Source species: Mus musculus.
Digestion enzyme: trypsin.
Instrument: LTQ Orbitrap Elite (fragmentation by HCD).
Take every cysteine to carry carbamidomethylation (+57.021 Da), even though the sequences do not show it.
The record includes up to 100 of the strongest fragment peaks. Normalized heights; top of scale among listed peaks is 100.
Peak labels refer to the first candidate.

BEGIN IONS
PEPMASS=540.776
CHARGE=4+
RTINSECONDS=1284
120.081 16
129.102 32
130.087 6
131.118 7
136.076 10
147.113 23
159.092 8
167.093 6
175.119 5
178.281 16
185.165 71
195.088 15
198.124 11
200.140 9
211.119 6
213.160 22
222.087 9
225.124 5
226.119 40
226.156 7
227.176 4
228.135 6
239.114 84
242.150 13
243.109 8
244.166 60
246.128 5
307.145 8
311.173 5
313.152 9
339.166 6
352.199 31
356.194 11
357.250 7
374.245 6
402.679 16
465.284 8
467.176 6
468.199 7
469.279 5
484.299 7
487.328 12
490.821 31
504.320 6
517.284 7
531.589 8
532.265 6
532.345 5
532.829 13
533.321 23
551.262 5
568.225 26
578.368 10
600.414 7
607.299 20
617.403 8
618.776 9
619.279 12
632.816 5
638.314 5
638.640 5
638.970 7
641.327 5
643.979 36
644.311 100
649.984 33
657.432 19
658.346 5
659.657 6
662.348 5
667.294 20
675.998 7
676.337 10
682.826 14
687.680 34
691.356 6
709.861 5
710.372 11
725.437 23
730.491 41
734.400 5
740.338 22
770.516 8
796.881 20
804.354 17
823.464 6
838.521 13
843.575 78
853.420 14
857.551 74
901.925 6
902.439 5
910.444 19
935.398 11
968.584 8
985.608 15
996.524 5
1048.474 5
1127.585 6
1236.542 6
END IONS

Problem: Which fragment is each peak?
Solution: 147.113 [y1] | 307.145 [y2] | 467.176 [y3] | 568.225 [y4] | 667.294 [y5] | 804.354 [y6] | 402.679 [y6 2+] | 935.398 [y7] | 468.199 [y7 2+] | 1048.474 [y8] | 1236.542 [y10] | 618.776 [y10 2+] | 682.826 [y11 2+] | 740.338 [y12 2+] | 796.881 [y13 2+] | 531.589 [y13 3+] | 853.420 [y14 2+] | 910.444 [y15 2+] | 607.299 [y15 3+] | 649.984 [y16 3+] | 687.680 [y17 3+] | 213.160 [b2] | 129.102 [y1-H2O] | 130.087 [y1-NH3] | 901.925 [y15-NH3 2+] | 185.165 [a2] | 356.194 [internal LQN] | 469.279 [internal LQNL] | 619.279 [y10 2+ isotope]

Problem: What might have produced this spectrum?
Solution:
#1 VLQNLLDKGMIMHVTCCK: high, 99%

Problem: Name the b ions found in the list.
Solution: b2.

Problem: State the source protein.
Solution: Histone H1.9 (H1-9, Q9QYL0), residues 81 to 98; number of other genes with the same peptide: 1.

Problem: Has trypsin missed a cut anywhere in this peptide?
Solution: 1 left uncut: after K8.